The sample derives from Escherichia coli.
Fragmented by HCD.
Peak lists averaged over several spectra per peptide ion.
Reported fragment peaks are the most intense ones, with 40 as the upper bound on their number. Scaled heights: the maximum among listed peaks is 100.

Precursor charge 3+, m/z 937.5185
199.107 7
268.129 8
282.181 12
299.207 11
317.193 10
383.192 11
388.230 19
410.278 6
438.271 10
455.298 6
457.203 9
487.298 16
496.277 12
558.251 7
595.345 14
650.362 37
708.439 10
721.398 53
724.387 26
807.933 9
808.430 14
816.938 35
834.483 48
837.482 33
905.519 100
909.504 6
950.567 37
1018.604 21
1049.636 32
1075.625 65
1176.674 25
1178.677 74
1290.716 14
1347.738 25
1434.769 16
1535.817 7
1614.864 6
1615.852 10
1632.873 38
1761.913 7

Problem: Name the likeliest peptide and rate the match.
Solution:
1) [Carbamidomethyl]-GVLKPGVELVEPTSGNTGIALAYVAAAR	95%
2) GVLK[Carbamidomethyl]PGVELVEPTSGNTGIALAYVAAAR	5%
The fragments leave the site open.

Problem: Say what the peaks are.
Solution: int(PT) (199.107), a3+ (299.207), y3+ (317.193), int(PGVE) (383.192), y4+ (388.230), b4-NH3+ (438.271), b4+ (455.298), int(PTSGN) (457.203), y5+ (487.298), int(PGVEL) (496.277), int(PTSGNT) (558.251), int(PGVELV) (595.345), y6+ (650.362), b7+ (708.439), y7+ (721.398), y17-H2O++ (807.933), y17-NH3++ (808.430), y17++ (816.938), y8+ (834.483), b8+ (837.482), y9+ (905.519), b9+ (950.567), y10+ (1018.604), b10+ (1049.636), y11+ (1075.625), y12+ (1176.674), b11+ (1178.677), y13+ (1290.716), y14+ (1347.738), y15+ (1434.769), y16+ (1535.817), y17-H2O+ (1614.864), y17-NH3+ (1615.852), y17+ (1632.873), y18+ (1761.913)